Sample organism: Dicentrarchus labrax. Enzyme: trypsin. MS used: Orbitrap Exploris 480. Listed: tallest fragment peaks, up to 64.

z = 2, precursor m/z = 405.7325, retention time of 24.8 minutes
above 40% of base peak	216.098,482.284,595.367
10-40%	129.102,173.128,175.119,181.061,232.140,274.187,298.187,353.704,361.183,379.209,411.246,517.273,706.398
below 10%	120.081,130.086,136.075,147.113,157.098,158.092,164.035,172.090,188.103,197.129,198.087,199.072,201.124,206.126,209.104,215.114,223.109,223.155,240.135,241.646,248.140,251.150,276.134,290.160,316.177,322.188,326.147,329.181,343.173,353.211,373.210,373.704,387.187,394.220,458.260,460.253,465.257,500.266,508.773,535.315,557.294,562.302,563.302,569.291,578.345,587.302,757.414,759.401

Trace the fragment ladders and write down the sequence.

Converting the precursor at m/z 405.7325 (2+) to neutral mass gives 809.450 Da.

From the C-terminus, the y series, with water plus one proton (19.018) as its origin:
y1 175.119: +156.101 = R
y2 274.187: +99.068 = V
y3 411.246: +137.059 = H
y4 482.284: +71.038 = A
y5 595.367: +113.083 = L/I
How far from the last y ion to MH+? 215.09 = possibly N + T, or Q + S (order not shown)

b series, N-terminal end first, starting from the mass of a proton (1.007):
b2 216.098: +215.091 = possibly N + T, or Q + S (order not shown)
b3 329.181: +113.083 = L/I

Reading, N- to C-terminus: <gap 215.091>LAHVR (unresolved stretches are given as masses). L is written for L/I.

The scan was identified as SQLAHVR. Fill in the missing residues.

The gap of 215.091 is SQ, calculated 215.091.
The peptide's calculated mass is 809.451 Da.

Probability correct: 99%
Explained peaks: y1 (175.119); y2 (274.187); y3 (411.246); y4 (482.284); y4++ (241.646); y5 (595.367); y5++ (298.187); b2 (216.098); b3 (329.181); y1-NH3 (158.092); y3-NH3 (394.220); y4-NH3 (465.257); y5-NH3 (578.345); y6-NH3 (706.398); y6-NH3++ (353.704); b2-H2O (198.087); b2-NH3 (199.072); a2 (188.103); int AH (209.104); int LAH (322.188)